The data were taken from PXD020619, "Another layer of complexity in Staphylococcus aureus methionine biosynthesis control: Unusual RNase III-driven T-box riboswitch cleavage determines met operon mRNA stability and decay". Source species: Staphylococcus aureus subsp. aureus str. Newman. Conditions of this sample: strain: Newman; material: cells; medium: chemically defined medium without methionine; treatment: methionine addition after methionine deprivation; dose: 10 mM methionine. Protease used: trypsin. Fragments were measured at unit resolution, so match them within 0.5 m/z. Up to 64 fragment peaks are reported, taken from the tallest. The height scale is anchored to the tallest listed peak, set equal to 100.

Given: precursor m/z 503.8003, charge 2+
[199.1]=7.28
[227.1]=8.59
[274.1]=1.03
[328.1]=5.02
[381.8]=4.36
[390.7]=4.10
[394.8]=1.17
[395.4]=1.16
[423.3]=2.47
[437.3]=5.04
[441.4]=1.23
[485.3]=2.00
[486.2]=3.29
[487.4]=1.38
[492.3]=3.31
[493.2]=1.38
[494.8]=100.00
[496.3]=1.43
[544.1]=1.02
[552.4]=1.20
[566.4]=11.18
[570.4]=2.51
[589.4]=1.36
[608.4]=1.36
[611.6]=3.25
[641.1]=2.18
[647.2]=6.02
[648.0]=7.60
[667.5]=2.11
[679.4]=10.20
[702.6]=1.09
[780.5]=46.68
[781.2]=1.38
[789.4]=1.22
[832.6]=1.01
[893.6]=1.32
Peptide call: LLTLEYVR
Posterior probability: 0.99
Modified residues: none
Formula: C47H79N11O13
Error: +0.2 ppm
Matched intensity: 79%
Cleavages seen: 4 of 7
Source protein: UDP-glucose 4-epimerase (capE, A0A0H3K6B9)
Precursor neutral mass: 1005.586 Da
Order not shown by the fragments: Y6-R8
Explained peaks:
m/z 199.1: a2
m/z 227.1: b2
m/z 381.8: y6-H2O^2
m/z 390.7: y6^2
m/z 423.3: b4-H2O
m/z 437.3: y3
m/z 441.4: b4
m/z 494.8: precursor-H2O^2
m/z 566.4: y4
m/z 570.4: b5
m/z 679.4: y5
m/z 780.5: y6